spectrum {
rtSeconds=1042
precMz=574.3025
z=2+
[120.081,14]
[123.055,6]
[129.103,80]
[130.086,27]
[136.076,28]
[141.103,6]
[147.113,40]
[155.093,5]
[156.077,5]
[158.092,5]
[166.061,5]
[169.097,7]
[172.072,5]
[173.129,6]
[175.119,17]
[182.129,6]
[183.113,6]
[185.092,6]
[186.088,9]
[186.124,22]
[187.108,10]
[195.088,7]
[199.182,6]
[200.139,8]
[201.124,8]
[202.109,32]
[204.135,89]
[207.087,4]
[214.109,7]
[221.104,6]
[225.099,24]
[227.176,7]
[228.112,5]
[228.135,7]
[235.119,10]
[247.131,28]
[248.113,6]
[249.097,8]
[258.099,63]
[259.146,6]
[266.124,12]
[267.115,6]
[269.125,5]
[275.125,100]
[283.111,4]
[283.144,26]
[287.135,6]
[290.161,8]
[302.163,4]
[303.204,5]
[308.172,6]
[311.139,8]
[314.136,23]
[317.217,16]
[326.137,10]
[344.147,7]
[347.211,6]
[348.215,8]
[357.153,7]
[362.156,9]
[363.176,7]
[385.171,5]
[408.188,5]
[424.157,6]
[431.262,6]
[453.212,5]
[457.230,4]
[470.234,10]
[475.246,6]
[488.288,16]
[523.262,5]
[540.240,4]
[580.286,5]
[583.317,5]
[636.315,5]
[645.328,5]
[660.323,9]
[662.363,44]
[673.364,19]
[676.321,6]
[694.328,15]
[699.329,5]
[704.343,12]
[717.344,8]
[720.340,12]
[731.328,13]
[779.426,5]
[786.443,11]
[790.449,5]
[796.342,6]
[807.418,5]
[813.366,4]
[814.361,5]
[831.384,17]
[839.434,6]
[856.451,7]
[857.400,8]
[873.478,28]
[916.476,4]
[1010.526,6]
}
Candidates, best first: {"HHSLGQGNIGK": 0.99}
Chemical formula: C48H78N18O15
Theoretical neutral mass: 1146.5894 Da
Precursor error: +0.9 ppm
Explained intensity: 46%
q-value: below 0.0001
From protein: Probable endonuclease 4 (nfo, B4ETA5)
Protein positions: 231-241
Protein's organism: Proteus mirabilis
Neutral mass: 1146.590 Da
Order taken from the database: G5-Q6
Marked peaks: 275.125 is b2, 204.135 is y2, 129.103 is y1-H2O, 147.113 is y1, 247.131 is a2, 873.478 is y9, 130.086 is y1-NH3, 186.124 is y2-H2O, 673.364 is y7, 831.384 is b8, 317.217 is y3, 488.288 is y5, 786.443 is y8, 187.108 is y2-NH3, 660.323 is b6, 362.156 is b3, 717.344 is b7, 344.147 is b3-H2O, 357.153 is internal-GQGN, 856.451 is y9-NH3, 431.262 is y4, 475.246 is b4, 1010.526 is y10, 699.329 is b7-H2O, 814.361 is b8-NH3, 813.366 is b8-H2O, 457.230 is b4-H2O

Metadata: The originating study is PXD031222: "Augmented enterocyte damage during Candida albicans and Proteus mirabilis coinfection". Species in the dataset: Candida albicans and Proteus mirabilis HI4320. Conditions of this sample: strain: HI4320; medium: KBM cell culture medium; treatment: none (unconditioned medium); time: 5 h. Digest: trypsin. For these measurements the instrument was Q Exactive HF.